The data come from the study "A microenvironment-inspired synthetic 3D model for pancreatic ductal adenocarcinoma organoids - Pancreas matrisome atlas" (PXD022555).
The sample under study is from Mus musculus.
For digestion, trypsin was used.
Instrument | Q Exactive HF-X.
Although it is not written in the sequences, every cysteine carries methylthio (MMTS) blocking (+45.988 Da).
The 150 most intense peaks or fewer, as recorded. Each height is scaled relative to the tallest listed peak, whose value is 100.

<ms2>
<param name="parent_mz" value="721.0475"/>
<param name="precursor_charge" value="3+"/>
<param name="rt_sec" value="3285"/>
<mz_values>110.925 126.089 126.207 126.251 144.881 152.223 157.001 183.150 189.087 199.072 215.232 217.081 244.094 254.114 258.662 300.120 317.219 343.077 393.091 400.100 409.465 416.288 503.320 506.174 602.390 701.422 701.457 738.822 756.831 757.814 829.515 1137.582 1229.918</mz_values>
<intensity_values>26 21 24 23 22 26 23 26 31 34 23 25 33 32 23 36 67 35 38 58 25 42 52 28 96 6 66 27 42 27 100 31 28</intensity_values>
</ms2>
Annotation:
317.22,y_3+
416.29,y_4+
503.32,y_5+
602.39,y_6+
701.46,y_7+
829.52,y_8+
217.08,b_2+
199.07,b_2-H2O+
300.12,b_3-H2O+
189.09,a_2+
244.09,GAD internal
393.09,CGAD internal
Match: DTTPLSVLCGADIQVVSVGIK, fairly confident
PTMs: only the fixed ones | Chemical formula: C93H161N23O31S2 | Monoisotopic mass: 2160.1170 Da | Explained intensity: 52% | Species: Mus musculus | Measured neutral mass: 2160.121 Da | Residues the ladder does not order: D1-T2, T3-I13, G19-K21